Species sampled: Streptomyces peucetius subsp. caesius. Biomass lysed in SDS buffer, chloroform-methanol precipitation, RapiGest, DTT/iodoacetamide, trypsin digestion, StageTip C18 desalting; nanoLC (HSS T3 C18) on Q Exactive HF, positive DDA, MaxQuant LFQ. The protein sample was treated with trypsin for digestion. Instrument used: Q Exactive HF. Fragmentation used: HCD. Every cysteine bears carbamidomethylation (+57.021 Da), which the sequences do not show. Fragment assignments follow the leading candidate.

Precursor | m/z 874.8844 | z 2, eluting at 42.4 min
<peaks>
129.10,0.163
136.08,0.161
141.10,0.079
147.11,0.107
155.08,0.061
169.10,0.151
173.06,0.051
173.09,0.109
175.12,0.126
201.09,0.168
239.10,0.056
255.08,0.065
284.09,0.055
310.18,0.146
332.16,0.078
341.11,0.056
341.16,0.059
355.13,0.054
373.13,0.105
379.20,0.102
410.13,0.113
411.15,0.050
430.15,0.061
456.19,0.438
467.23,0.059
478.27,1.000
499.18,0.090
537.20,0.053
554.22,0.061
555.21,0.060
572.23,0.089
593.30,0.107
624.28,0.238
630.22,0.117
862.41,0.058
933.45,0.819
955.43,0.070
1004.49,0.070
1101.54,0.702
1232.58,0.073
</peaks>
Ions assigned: 147.11 is y1+ +K | 310.18 is y2+ +Y | 478.27 is y4+ +PA | 593.30 is y5+ +D | 933.45 is y8+ +PGW | 467.23 is y8++ | 1004.49 is y9+ +A | 1101.54 is y10+ +P | 1232.58 is y11+ +M | 201.09 is b2+ +AE | 373.13 is b4+ +GD | 129.10 is y1-H2O+ | 355.13 is b4-H2O+ | 499.18 is b6-H2O+ | 630.22 is b7-H2O+ | 173.09 is a2+ | 141.10 is int. PA-CO | 155.08 is int. PG | 169.10 is int. PA | 173.06 is int. GD | 332.16 is int. PAY | 341.16 is int. PGW | 456.19 is int. PGWD | 624.28 is int. PAPGWD | 136.08 is immonium Y
Putative peptide: AEGDGSMPAPGWDPAYK
Confidence: almost certain
Elemental formula: C77H109N19O26S | Precursor error: +1.7 ppm | Cleavages seen: 10 of 16 | Precursor neutral mass: 1747.754 Da | Order taken from the database: A1-E2, G3-D4, G5-S6, P10-W12, P14-A15